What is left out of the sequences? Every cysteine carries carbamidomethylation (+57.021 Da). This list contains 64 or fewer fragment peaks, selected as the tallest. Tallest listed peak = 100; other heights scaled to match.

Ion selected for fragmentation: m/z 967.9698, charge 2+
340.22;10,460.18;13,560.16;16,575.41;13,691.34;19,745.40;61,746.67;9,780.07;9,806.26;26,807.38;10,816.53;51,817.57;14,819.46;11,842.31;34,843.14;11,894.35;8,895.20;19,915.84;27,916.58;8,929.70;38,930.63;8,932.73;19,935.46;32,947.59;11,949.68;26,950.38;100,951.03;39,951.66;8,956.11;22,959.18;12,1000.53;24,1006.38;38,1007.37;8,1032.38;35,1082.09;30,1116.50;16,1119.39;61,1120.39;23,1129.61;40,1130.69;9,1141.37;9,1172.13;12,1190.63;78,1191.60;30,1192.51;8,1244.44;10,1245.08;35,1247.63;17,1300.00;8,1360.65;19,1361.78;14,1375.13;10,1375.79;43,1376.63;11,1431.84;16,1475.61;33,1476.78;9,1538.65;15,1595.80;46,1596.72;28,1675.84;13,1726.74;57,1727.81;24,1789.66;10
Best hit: AHMGYMDEALAGLDTVIK (99%)
Modifications: none
Intensity explained: 66%
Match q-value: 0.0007
Protein's organism: Saccharomyces cerevisiae
Neutral mass: 1933.925 Da
Order not shown by the fragments: T15-V16
Assignments:
340.22;10 <b3>,460.18;13 <y4>,560.16;16 <b5>,575.41;13 <y5>,691.34;19 <b6>,745.40;61 <y7>,746.67;9 <unassigned>,780.07;9 <unassigned>,806.26;26 <b7>,807.38;10 <b7 isotope>,816.53;51 <y8>,817.57;14 <y8 isotope>,819.46;11 <unassigned>,842.31;34 <unassigned>,843.14;11 <unassigned>,894.35;8 <unassigned>,895.20;19 <b17++>,915.84;27 <unassigned>,916.58;8 <unassigned>,929.70;38 <y9>,930.63;8 <y9 isotope>,932.73;19 <y17++>,935.46;32 <b8>,947.59;11 <unassigned>,949.68;26 <unassigned>,950.38;100 <unassigned>,951.03;39 <unassigned>,951.66;8 <unassigned>,956.11;22 <unassigned>,959.18;12 <parent-H2O++>,1000.53;24 <y10>,1006.38;38 <b9>,1007.37;8 <b9 isotope>,1032.38;35 <unassigned>,1082.09;30 <unassigned>,1116.50;16 <unassigned>,1119.39;61 <b10>,1120.39;23 <b10 isotope>,1129.61;40 <y11>,1130.69;9 <y11 isotope>,1141.37;9 <unassigned>,1172.13;12 <unassigned>,1190.63;78 <b11>,1191.60;30 <b11 isotope>,1192.51;8 <unassigned>,1244.44;10 <y12>,1245.08;35 <unassigned>,1247.63;17 <b12>,1300.00;8 <unassigned>,1360.65;19 <b13>,1361.78;14 <b13 isotope>,1375.13;10 <unassigned>,1375.79;43 <y13>,1376.63;11 <y13 isotope>,1431.84;16 <unassigned>,1475.61;33 <b14>,1476.78;9 <b14 isotope>,1538.65;15 <y14>,1595.80;46 <y15>,1596.72;28 <y15 isotope>,1675.84;13 <b16>,1726.74;57 <y16>,1727.81;24 <y16 isotope>,1789.66;10 <unassigned>

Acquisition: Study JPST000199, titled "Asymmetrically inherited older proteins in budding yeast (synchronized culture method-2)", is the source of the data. The biological source of the sample is Saccharomyces cerevisiae. Recorded for this sample: run type: fraction series; material: daughter cells; time: one synchronized cell cycle from virgin G1 cells; fraction: 5. Protease: trypsin. The instrument used was LTQ Orbitrap. MS2 resolution: low (0.5 m/z tolerance).